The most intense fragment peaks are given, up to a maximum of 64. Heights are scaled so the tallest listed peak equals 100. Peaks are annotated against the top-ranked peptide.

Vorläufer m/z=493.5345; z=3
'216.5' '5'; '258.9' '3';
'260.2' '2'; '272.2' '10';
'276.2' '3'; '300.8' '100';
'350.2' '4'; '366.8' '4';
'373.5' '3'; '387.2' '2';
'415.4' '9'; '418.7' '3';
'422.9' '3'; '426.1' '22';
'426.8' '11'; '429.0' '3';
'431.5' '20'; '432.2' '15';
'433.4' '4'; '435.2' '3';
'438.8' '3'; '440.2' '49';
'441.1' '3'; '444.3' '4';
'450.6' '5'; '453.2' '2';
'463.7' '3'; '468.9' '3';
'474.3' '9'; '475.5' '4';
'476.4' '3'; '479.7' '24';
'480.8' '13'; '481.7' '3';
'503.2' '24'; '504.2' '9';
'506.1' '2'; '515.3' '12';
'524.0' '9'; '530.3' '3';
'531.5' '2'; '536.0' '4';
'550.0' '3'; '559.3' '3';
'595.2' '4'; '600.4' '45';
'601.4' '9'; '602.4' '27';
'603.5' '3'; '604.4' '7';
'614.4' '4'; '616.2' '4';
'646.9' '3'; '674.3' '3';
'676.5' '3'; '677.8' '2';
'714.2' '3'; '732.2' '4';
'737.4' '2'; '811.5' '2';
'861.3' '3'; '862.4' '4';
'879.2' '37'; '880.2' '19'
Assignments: 272.2 is y2, 432.2 is y3, 503.2 is y4, 600.4 is y5, 300.8 is y5(2+), 862.4 is y7, 602.4 is y10(2+), 276.2 is b2, 732.2 is b6, 366.8 is b6(2+), 879.2 is b7, 440.2 is b7(2+), 524.0 is b9(2+), 714.2 is b6-H2O, 861.3 is b7-H2O, 479.7 is b8-H2O(2+), 515.3 is b9-H2O(2+), 433.4 is y3+i, 504.2 is y4+i, 601.4 is y5+i, 880.2 is b7+i
Candidate: DC[Carbamidomethyl]GHFDFPAC[Carbamidomethyl]PR (very strong, 99%)
Elemental formula: C63H87N19O19S2
Precursor error: -3.4 ppm
Share of listed intensity explained: 67%
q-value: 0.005
Protein match: Serine protease inhibitor Kazal-type 2 (Spink2, Q8BMY7)
Species: Mus musculus
Measured neutral mass: 1477.582 Da
Residues whose order the peaks leave open: D1-C2, G3-F5, P11-R12

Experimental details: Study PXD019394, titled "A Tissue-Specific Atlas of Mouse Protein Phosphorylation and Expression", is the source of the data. Organism of origin: Mus musculus. Recorded for this sample: run type: fraction series; material: testis; extract: phosphopeptides, SCX-IMAC enrichment; fraction: 12. The digesting enzyme was trypsin. Instrument used: LTQ Orbitrap. Fragmentation used: CID. Fragment tolerance: 0.5 m/z.